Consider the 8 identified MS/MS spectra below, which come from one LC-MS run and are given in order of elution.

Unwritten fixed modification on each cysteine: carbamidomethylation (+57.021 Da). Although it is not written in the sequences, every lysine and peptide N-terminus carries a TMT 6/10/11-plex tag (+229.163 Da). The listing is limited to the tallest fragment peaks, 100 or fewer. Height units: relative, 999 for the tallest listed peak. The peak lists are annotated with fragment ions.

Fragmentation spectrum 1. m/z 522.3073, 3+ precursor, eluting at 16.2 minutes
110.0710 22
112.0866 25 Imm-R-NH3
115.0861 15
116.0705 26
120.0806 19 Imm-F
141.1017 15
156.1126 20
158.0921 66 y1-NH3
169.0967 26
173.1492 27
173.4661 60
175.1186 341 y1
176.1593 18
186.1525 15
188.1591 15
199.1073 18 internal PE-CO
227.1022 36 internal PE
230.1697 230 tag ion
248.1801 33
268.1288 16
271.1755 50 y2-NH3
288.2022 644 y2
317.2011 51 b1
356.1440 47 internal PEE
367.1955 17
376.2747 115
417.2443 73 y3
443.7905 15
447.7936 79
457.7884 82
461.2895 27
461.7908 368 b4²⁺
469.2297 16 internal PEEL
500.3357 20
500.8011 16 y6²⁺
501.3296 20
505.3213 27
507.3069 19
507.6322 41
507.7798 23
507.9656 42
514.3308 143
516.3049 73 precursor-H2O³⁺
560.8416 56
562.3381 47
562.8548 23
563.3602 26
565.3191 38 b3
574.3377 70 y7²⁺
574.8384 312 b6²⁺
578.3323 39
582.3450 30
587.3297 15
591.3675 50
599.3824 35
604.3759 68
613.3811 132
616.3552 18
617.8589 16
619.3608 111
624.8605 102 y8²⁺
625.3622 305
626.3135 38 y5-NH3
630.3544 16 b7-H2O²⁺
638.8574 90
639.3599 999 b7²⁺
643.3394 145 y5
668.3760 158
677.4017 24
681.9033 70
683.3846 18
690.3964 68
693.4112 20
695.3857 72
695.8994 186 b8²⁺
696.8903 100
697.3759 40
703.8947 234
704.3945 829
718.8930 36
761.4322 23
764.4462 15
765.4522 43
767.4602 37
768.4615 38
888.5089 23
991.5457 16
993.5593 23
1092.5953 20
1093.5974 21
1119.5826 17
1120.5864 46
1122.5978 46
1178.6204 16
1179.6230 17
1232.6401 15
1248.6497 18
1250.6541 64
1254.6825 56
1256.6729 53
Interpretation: STFKPEELR
ID confidence: almost certain

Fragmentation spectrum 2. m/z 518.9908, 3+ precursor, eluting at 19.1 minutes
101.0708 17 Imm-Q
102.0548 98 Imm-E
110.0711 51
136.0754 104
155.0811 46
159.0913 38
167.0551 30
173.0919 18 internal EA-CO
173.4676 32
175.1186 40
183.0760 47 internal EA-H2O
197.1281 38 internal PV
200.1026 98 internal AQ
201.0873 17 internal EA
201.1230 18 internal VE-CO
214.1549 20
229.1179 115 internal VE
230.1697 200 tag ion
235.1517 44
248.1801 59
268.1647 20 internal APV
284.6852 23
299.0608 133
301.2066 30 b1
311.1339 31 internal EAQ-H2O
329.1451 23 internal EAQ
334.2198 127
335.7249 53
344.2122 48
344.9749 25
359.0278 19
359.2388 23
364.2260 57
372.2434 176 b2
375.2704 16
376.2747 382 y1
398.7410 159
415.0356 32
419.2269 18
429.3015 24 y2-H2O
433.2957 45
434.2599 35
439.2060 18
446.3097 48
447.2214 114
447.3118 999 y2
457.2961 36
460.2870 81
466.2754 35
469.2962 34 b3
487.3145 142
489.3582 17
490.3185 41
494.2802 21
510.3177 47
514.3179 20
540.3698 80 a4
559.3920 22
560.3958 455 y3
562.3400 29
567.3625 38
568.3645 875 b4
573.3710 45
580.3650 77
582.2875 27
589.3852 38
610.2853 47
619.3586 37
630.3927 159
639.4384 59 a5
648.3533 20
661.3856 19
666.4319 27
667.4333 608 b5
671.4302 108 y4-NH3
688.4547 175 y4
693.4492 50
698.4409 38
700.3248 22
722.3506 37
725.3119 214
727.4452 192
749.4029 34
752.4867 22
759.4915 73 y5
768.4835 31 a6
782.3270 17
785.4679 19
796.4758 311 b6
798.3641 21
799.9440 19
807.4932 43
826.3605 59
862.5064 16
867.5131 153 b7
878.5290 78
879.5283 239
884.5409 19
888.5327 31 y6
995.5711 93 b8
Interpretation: AAPVVEAQIAK
ID confidence: almost certain
Probable co-eluting peptide: GCYDTPGLTIAR, charge 3, m/z 518.27; its peaks: y1 175.1186, y3 359.2388, b2 447.2214, y4 460.2870, y5 573.3710, b3 610.2853, y6 630.3927, b4 725.3119, y7 727.4452, b5 826.3605

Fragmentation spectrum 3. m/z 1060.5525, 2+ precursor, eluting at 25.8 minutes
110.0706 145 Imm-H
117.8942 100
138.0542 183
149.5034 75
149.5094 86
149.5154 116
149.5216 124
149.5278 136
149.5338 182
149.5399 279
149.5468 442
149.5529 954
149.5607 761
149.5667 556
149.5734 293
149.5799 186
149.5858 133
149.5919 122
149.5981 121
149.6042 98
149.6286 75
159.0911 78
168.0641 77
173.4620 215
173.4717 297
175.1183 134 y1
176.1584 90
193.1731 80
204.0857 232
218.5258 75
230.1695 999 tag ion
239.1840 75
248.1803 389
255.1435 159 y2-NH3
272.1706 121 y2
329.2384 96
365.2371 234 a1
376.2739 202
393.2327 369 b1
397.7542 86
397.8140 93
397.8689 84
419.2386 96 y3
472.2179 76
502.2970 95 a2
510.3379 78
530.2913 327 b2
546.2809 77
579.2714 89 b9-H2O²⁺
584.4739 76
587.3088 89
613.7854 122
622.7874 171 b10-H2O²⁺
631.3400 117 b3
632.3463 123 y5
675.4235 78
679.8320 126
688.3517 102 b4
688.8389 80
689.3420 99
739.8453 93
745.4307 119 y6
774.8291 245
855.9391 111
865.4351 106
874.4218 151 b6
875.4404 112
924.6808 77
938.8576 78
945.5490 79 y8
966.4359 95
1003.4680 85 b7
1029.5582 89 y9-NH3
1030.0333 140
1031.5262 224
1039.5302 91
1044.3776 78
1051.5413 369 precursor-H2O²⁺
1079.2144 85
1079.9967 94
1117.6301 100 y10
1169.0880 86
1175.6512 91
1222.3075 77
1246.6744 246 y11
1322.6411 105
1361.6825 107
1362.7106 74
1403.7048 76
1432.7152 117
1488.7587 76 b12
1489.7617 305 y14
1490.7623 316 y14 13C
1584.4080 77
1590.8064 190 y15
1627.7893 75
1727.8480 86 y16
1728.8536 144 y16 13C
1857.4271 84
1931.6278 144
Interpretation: YHTGADEATSIIVNFPR
ID confidence: almost certain

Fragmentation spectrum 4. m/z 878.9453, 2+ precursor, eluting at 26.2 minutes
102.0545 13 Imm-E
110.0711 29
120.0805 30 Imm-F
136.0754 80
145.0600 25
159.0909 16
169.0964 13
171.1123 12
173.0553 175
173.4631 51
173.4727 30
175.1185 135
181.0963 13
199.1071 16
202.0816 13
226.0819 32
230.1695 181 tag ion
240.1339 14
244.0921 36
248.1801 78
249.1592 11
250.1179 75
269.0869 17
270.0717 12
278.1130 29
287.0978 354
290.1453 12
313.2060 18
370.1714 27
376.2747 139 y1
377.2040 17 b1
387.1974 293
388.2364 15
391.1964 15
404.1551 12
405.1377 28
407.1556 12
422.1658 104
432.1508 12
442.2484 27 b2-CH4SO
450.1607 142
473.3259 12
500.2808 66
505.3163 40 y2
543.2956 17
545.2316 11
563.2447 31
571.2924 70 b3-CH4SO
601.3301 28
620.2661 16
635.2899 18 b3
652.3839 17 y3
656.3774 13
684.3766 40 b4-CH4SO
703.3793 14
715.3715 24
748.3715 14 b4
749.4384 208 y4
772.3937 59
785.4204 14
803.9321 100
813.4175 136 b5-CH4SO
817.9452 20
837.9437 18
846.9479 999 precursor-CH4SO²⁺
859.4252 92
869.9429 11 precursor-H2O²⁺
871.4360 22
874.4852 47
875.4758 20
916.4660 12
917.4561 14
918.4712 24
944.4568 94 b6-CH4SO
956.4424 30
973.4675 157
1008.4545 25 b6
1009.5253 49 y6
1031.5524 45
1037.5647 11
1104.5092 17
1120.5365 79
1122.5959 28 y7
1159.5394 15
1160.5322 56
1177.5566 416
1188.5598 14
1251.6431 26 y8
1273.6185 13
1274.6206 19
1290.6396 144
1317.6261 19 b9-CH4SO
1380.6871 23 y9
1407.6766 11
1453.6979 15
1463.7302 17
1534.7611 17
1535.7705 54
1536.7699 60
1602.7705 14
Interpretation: M(ox)EEIEMPFEK
ID confidence: highly likely

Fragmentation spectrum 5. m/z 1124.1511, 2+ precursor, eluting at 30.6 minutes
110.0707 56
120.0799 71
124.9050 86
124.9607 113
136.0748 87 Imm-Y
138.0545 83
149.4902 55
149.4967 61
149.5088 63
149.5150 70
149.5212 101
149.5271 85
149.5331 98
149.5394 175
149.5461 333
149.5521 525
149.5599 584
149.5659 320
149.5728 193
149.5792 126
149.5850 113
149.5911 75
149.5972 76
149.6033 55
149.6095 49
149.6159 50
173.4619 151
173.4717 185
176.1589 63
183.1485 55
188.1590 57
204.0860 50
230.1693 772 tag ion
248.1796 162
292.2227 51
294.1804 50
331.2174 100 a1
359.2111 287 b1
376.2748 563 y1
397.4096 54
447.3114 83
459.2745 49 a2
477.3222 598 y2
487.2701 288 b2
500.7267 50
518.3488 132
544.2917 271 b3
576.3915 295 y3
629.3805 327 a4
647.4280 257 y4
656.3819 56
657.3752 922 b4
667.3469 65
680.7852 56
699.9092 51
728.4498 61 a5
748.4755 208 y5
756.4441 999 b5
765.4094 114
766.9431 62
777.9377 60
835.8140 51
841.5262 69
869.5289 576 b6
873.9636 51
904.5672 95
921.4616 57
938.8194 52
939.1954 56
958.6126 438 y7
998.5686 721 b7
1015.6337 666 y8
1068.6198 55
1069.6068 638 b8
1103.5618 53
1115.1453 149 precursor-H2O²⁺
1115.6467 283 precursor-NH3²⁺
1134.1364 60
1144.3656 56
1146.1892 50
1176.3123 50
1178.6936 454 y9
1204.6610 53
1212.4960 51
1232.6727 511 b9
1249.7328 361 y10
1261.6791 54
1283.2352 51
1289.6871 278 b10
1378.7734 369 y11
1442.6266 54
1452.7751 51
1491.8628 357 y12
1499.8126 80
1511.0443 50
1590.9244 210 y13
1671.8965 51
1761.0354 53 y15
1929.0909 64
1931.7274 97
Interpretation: EQGIVIEAYGPLTAVTK
ID confidence: almost certain

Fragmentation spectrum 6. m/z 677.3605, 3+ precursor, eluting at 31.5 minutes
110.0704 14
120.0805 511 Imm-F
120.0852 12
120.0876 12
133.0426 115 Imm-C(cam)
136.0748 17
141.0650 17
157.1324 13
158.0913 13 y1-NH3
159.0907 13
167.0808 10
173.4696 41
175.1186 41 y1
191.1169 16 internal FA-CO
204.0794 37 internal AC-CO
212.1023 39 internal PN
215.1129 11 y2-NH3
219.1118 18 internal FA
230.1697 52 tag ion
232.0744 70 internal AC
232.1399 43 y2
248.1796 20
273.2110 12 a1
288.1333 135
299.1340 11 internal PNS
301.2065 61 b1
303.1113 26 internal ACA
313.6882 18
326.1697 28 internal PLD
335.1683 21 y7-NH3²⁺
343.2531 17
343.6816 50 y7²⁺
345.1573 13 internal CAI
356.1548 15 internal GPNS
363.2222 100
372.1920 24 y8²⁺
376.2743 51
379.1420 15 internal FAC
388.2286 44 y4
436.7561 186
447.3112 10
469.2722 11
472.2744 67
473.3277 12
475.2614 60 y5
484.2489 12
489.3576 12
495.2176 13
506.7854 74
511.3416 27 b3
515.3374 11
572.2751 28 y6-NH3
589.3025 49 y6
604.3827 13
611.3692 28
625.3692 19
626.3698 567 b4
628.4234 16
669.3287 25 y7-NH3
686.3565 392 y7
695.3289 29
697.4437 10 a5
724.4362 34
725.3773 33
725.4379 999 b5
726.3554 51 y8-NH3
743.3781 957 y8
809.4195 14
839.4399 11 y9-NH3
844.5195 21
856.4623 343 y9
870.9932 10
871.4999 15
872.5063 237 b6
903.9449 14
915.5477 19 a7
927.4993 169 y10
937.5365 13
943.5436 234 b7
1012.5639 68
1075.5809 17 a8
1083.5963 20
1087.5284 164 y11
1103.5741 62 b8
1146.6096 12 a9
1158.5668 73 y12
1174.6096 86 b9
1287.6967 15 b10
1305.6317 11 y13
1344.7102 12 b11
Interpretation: APLDVFACAIGPNSGVGR
ID confidence: almost certain

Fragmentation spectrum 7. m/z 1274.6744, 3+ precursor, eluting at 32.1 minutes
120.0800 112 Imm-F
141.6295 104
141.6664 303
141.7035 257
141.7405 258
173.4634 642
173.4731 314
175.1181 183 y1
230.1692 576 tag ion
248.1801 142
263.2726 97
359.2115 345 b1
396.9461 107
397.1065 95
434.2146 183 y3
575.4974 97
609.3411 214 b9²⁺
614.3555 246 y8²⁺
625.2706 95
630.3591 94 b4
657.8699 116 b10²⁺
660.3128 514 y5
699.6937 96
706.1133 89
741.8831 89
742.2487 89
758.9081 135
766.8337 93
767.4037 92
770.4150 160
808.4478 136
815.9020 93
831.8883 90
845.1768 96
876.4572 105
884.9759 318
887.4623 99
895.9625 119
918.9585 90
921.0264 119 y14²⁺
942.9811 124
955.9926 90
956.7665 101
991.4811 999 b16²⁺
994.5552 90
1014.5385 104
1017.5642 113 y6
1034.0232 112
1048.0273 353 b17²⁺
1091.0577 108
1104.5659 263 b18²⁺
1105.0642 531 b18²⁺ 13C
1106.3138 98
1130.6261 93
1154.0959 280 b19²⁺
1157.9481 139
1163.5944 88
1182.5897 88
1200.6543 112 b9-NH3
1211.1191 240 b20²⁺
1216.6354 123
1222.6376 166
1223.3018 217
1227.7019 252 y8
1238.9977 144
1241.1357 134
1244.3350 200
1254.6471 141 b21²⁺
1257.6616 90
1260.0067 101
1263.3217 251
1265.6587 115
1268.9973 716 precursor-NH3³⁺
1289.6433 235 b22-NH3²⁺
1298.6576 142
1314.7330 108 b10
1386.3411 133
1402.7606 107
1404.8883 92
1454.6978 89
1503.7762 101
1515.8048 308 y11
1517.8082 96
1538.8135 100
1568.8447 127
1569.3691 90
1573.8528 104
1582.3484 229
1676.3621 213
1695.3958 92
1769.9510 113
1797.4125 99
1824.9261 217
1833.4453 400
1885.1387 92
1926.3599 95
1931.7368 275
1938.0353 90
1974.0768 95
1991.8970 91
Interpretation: ELGTFGNLRPCSFASDLLVNSSPLKPEVCR
ID confidence: almost certain

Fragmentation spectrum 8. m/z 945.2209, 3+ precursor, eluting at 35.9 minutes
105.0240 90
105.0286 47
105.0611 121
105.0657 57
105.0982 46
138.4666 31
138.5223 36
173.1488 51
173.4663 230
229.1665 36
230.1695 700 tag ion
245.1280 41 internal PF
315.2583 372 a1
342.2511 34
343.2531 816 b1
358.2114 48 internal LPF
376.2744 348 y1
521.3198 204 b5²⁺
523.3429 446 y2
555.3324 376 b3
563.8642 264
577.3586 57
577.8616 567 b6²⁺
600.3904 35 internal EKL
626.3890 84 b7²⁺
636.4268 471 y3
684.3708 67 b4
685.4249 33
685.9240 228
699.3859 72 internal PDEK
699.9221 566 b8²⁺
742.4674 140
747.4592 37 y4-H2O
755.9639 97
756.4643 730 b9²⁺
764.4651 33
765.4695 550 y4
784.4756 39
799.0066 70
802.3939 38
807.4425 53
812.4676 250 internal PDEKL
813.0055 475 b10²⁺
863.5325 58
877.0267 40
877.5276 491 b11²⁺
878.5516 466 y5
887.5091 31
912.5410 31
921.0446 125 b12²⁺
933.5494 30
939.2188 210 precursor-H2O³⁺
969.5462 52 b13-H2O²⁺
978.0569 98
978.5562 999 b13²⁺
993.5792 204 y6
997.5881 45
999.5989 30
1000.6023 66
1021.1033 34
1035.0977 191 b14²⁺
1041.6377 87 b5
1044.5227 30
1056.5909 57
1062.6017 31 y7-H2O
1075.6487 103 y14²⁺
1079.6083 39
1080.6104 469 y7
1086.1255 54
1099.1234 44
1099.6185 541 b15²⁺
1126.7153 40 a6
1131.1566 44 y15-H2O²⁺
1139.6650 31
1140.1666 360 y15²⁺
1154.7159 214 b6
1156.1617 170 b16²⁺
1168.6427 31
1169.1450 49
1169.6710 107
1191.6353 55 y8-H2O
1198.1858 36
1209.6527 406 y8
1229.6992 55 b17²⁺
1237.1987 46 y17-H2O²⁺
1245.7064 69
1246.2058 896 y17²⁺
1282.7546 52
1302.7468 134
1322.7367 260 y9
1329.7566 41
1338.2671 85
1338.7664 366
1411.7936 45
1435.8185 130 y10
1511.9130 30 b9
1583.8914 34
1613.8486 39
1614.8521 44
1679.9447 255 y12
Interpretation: LPDEKLPFLLESDIELFK
ID confidence: almost certain

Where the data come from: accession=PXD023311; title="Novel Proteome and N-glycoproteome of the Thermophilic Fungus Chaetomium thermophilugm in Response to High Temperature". Source organism: Thermochaetoides thermophila. Recorded for this sample: strain: CGMCC 3.17990; material: mycelium; medium: CCM medium; time: 3 days growth; temperature: 30, 50 and 55 °C mixed in one TMT set; fraction: 6. Digest: trypsin. Spectra from Q Exactive Plus, fragmentation method HCD.